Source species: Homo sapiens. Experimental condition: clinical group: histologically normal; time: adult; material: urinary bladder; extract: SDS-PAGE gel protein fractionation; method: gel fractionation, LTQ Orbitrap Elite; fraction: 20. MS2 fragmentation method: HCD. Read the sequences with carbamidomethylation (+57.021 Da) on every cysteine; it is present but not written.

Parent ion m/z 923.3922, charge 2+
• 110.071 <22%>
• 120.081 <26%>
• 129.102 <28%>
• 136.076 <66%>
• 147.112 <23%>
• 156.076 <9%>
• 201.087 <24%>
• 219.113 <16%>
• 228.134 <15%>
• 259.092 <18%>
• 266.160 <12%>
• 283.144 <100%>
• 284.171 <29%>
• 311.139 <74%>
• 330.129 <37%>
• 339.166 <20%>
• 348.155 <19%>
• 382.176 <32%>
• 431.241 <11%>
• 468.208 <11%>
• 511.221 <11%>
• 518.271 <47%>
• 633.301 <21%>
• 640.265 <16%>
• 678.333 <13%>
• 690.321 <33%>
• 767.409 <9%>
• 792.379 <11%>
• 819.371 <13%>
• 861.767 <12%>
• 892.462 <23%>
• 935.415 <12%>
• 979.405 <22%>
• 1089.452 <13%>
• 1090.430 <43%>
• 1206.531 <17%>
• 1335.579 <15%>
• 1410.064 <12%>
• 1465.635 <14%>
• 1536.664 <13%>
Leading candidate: YFAEEVQCEGN[+0.9840]SFHK (99%)
Modifications: deamidation on N11
Theoretical neutral mass: 1844.7676 Da
Mass error: +1.2 ppm
Explained intensity: 84%
Cleavages seen: 12 of 14
From protein: Cysteine and glycine-rich protein 1 (CSRP1, P21291)
Taxon: Homo sapiens
Measured neutral mass: 1844.770 Da
Order not shown by the fragments: Y1-F2, V6-Q7
Annotated peaks: 283.144 -> a2; 311.139 -> b2; 136.076 -> Imm-Y; 518.271 -> y4; 1090.430 -> y9-NH3; 330.129 -> int(AEE); 690.321 -> y6; 382.176 -> b3; 284.171 -> y2; 129.102 -> y1-H2O; 120.081 -> Imm-F; 201.087 -> int(AE); 147.112 -> y1; 110.071 -> Imm-H; 979.405 -> y8; 633.301 -> y5; 348.155 -> int(FAE); 259.092 -> int(EE); 1206.531 -> y10; 219.113 -> int(FA); 640.265 -> b5; 1335.579 -> y11; 228.134 -> int(VQ); 1089.452 -> y9-H2O; 819.371 -> y7; 266.160 -> y2-H2O; 431.241 -> y3; 511.221 -> b4